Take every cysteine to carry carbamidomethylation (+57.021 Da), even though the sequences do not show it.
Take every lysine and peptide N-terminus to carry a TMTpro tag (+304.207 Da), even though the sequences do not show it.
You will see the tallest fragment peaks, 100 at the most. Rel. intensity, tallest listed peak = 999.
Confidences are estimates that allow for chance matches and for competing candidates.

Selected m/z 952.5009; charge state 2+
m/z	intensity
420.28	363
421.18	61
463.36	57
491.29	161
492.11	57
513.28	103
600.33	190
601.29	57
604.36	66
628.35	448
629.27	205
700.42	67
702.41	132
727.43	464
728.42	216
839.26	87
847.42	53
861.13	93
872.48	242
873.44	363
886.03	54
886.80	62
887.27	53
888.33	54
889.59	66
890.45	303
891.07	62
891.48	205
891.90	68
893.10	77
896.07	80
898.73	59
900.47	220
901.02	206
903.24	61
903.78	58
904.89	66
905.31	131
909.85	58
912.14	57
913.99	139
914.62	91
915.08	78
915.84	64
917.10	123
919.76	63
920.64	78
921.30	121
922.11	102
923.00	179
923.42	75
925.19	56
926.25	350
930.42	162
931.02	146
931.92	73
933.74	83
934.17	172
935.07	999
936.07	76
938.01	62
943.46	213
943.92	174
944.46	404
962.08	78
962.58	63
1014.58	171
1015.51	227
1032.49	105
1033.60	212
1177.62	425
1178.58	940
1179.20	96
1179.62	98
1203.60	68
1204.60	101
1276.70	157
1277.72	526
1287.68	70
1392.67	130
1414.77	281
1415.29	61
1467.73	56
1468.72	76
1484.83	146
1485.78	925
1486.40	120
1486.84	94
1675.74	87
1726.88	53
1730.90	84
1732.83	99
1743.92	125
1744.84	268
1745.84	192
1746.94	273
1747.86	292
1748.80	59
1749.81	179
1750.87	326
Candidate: DAHVYAAGNTSPQLR
Match probability: 0.99
Not ruled out: n/a
Modified residues: only the fixed ones | Calculated monoisotopic mass: 1902.9873 Da | Mass error: -0.0 ppm | Share of listed intensity explained: 26% | Backbone bonds with an ion: 8 of 14 | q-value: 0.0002 | Protein: Phospholipid-binding protein (KY5_1697, A0A291Q5F3) | Position in protein: 35-49 | Species: Streptomyces formicae | Precursor neutral mass: 1902.987 Da | Order not shown by the fragments: G8-N9, T10-S11, P12-R15
Assigned peaks:
- b4, 727.43
- b3, 628.35
- y11, 1177.62
- precursor-NH3 2+, 944.46
- b1, 420.28
- b5, 890.45
- y8 or b5-H2O, 872.48
- b4 iso1, 728.42
- b3 iso1, 629.27
- y5 or a3, 600.33
- y10, 1014.58
- b2, 491.29
- y12, 1276.70
- y14, 1484.83
- b7, 1032.49
- y4, 513.28
- b10-NH3, 1287.68
- b9, 1203.60
- b1 iso1, 421.18
- b2 iso1, 492.11
- y14-NH3, 1467.73

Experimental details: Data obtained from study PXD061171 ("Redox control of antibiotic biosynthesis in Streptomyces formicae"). Sample from Streptomyces formicae. Sample conditions: material: whole-cell biomass; medium: SFM agar; time: 5 days growth. Proteins were proteolysed with trypsin. Instrument: Orbitrap Eclipse; fragmentation: CID. The fragment scans are low resolution (about ±0.5 m/z).